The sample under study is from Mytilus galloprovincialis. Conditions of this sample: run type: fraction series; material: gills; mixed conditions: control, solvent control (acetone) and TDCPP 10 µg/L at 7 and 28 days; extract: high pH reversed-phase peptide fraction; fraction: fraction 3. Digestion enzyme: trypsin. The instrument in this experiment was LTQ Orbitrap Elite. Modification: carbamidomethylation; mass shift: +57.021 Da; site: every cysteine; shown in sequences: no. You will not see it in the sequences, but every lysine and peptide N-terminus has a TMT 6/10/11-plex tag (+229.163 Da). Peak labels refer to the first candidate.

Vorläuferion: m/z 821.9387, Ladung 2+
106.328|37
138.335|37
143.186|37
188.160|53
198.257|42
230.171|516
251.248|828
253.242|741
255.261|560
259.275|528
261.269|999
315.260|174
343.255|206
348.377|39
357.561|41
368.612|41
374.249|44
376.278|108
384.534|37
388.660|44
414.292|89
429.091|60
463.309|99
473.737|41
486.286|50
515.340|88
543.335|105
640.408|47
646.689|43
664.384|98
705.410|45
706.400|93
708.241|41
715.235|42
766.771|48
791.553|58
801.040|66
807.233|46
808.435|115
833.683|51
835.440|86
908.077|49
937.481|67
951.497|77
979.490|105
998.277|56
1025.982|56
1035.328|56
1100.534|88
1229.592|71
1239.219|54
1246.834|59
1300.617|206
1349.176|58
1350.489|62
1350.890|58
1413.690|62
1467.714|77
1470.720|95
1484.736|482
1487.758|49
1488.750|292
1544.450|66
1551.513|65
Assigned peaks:
* 376.278 = y1 +K
* 463.309 = y2 +S
* 664.384 = y4 +SN
* 808.435 = y6 +GS
* 937.481 = y7 +E
* 1100.534 = y8 +Y
* 1229.592 = y9 +E
* 1300.617 = y10 +A
* 343.255 = b1 +L
* 414.292 = b2 +A
* 543.335 = b3 +E
* 706.400 = b4 +Y
* 835.440 = b5 +E
* 979.490 = b7 +GS
* 315.260 = a1
* 515.340 = a3
* 951.497 = a7
* 230.171 = cleaved tag
ID: LAEYEGSSNSK
Confidence: 99%
Alternative assignments: none in contention
PTMs: only the fixed ones
Chemical formula: C65[13C]8H117N15[15N]2O25
Precursor error: +0.8 ppm
Matched intensity: 27%
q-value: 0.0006
Taxon: Mytilus galloprovincialis
Measured neutral mass: 1641.863 Da
Order not fixed by the main ion series: G6-S7, S8-N9